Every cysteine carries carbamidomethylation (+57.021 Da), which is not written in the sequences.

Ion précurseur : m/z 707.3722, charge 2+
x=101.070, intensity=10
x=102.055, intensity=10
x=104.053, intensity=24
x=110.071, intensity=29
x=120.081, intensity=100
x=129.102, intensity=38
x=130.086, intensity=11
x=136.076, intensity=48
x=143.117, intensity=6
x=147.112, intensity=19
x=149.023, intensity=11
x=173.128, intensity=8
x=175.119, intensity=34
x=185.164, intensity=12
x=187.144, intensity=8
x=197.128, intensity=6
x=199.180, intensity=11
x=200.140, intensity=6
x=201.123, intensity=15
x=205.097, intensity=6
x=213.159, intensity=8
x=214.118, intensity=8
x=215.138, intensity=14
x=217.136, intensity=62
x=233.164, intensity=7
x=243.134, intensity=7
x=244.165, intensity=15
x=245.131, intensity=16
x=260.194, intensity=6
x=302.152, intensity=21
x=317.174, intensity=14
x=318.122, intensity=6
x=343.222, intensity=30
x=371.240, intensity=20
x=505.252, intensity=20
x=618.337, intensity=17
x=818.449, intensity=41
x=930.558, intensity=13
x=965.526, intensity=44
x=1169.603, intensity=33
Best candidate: MLGFFSLIGLCR
Reliability: 0.99
Modified residues: only the fixed ones
Precursor mass error: -0.7 ppm
Backbone bonds with an ion: 7 of 11
Order not shown by the fragments: M1-L2, S6-L7, G9-C11
Interpreted peaks:
- 104.053: M immonium
- 120.081: F immonium
- 173.128: int SL-CO
- 175.119: y1
- 201.123: int SL
- 205.097: int GF
- 217.136: a2
- 245.131: b2
- 302.152: b3
- 318.122: y2-NH3
- 505.252: y4
- 618.337: y5
- 818.449: y7
- 965.526: y8
- 1169.603: y10

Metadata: Species: Schistosoma mansoni. Recorded for this sample: material: male posterior third (back end); time: adult, 45 days after mouse infection; sex: male. Cleaved with trypsin.